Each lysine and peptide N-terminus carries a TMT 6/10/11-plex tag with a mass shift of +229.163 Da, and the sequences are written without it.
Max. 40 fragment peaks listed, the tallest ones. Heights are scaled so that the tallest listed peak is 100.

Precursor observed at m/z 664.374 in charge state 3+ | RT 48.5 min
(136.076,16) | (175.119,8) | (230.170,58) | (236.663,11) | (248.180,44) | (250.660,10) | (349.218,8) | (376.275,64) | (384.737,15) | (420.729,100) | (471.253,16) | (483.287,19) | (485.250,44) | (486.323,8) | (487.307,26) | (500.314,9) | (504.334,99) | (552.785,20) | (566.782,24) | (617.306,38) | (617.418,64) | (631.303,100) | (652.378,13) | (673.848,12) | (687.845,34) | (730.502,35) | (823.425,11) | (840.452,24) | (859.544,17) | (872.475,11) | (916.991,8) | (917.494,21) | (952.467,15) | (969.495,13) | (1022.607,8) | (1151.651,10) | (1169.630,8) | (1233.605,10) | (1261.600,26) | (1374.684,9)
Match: RNPQDEYELIQK
Conf.: 90%
Calculated mass: 1990.0889 Da
Share of listed intensity explained: 79%
Taxon: Drosophila melanogaster
Neutral mass: 1990.100 Da
Order not shown by the fragments: R1-N2, P3-D5
Peak labels:
imm. Y 136.076
whole tag 230.170
b2^2 250.660
y1 376.275
b5^2 420.729
b2-17 483.287
b6^2 485.250
y2-18 486.323
y2-17 487.307
b2 500.314
y2 504.334
b7^2 566.782
y3 617.418
b8^2 631.303
b9^2 687.845
y4 730.502
b5-17 823.425
b5 840.452
y5 859.544
b6-17 952.467
b6 969.495
y6 1022.607
y7 1151.651
a8 1233.605
b8 1261.600
b9 1374.684

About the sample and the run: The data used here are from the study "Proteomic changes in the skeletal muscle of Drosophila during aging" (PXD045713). The sample was obtained from Drosophila melanogaster. Conditions of this sample: run type: fraction series; strain: w1118; material: thorax (skeletal muscle), male; mixed conditions: age 1 week and 8 weeks; fraction: 10. Proteolysis was carried out with trypsin. Setup: Orbitrap Fusion, HCD.